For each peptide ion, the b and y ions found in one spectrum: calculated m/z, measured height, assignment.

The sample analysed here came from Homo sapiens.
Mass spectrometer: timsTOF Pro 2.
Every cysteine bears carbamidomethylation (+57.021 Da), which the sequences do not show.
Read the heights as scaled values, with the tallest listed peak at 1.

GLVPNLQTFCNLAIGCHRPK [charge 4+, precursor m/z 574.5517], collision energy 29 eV
907.961 , 1.000 = y15++
537.326 , 0.819 = y4
823.467 , 0.819 = b8
377.693 , 0.813 = y6++
697.356 , 0.742 = y5
867.462 , 0.690 = y7
787.390 , 0.671 = y13++
851.419 , 0.606 = y14++
663.332 , 0.587 = y11++
754.378 , 0.452 = y6
948.466 , 0.452 = b17++
938.499 , 0.245 = y8

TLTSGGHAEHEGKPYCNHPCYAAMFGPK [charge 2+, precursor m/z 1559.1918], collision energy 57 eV
579.296 , 1.000 = y5
650.333 , 0.955 = y6
448.255 , 0.797 = y4
1120.502 , 0.594 = b11
1141.517 , 0.519 = y10
721.370 , 0.511 = y7
854.400 , 0.496 = b9
725.358 , 0.376 = b8

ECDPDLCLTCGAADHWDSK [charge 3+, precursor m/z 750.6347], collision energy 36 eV
760.816 , 1.000 = y13++
573.735 , 0.777 = y10++
680.801 , 0.634 = y12++
535.251 , 0.625 = y4
234.145 , 0.607 = y2
730.271 , 0.544 = b6
672.310 , 0.531 = y5
1146.463 , 0.496 = y10
290.081 , 0.473 = b2
923.398 , 0.424 = y16++
986.433 , 0.362 = y9
929.411 , 0.335 = y8
624.259 , 0.312 = y11++
980.912 , 0.286 = y17++
858.374 , 0.223 = y7
1360.595 , 0.107 = y12
1247.511 , 0.094 = y11

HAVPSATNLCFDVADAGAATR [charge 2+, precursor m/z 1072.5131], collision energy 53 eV
308.172 , 1.000 = b3
831.432 , 0.984 = y9
1253.558 , 0.984 = y12
563.294 , 0.691 = b6
1581.733 , 0.471 = y15
546.299 , 0.366 = y6
664.341 , 0.309 = b7